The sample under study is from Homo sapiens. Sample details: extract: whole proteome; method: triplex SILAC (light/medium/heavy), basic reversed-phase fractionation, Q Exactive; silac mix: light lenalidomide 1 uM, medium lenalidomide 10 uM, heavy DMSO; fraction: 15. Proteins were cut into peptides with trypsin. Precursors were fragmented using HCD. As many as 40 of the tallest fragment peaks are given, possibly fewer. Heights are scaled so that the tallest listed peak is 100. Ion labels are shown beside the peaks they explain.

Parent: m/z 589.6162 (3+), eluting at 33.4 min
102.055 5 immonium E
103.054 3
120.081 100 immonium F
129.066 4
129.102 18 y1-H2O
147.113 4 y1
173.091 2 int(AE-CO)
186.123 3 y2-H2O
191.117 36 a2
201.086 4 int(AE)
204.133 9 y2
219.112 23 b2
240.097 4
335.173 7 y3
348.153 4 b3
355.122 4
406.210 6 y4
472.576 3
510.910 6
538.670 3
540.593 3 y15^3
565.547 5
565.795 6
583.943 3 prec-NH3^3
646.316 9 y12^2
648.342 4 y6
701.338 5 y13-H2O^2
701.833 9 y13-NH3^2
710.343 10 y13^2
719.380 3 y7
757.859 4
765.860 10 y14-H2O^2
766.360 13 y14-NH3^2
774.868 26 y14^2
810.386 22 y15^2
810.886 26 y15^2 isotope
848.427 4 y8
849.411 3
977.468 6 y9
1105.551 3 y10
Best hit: FAEQDAKEEANKAMGK
Confidence: secure, 99%
Formula: C74H119N21O27S | Precursor error: -2.1 ppm | Explained intensity: 90% | Bond coverage: 13 of 15 | Protein: Peptidyl-prolyl cis-trans isomerase FKBP5 (FKBP5, Q13451) | Location: 416-431